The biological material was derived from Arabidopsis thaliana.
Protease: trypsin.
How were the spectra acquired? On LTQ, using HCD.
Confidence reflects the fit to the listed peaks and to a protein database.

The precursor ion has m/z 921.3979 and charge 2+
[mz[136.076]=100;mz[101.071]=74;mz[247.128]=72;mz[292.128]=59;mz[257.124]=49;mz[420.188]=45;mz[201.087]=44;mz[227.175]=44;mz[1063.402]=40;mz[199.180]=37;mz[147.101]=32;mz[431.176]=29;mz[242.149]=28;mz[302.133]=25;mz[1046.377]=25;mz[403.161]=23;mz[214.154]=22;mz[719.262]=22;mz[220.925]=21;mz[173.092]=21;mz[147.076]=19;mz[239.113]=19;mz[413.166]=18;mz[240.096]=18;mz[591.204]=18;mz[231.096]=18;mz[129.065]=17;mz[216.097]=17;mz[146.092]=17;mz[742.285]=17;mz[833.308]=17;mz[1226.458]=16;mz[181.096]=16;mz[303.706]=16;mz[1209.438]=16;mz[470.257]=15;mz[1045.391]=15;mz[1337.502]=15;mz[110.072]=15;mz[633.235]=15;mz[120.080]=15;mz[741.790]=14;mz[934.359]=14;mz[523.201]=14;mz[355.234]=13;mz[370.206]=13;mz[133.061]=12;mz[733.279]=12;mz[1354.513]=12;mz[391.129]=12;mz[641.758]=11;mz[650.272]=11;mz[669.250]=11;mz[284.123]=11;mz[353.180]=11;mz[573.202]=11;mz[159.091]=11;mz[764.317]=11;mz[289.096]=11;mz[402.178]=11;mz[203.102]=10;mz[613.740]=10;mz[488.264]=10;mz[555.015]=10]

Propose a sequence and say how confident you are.
AETEC[Carbamidomethyl]QNTEYQQLLD
Match probability: 99%

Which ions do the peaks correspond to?
247.128	y2 +LD
488.264	y4 +QL
201.087	b2 +AE
302.133	b3 +T
431.176	b4 +E
591.204	b5 +C[Carbamidomethyl]
719.262	b6 +Q
833.308	b7 +N
934.359	b8 +T
1063.402	b9 +E
1226.458	b10 +Y
1354.513	b11 +Q
470.257	y4-H2O
284.123	b3-H2O
413.166	b4-H2O
573.202	b5-H2O
1045.391	b9-H2O
1046.377	b9-NH3
1209.438	b10-NH3
1337.502	b11-NH3
173.092	a2
355.234	int(QLL)
370.206	int(QQL)
391.129	int(TEC[Carbamidomethyl])
420.188	int(YQQ)
101.071	Imm-Q
136.076	Imm-Y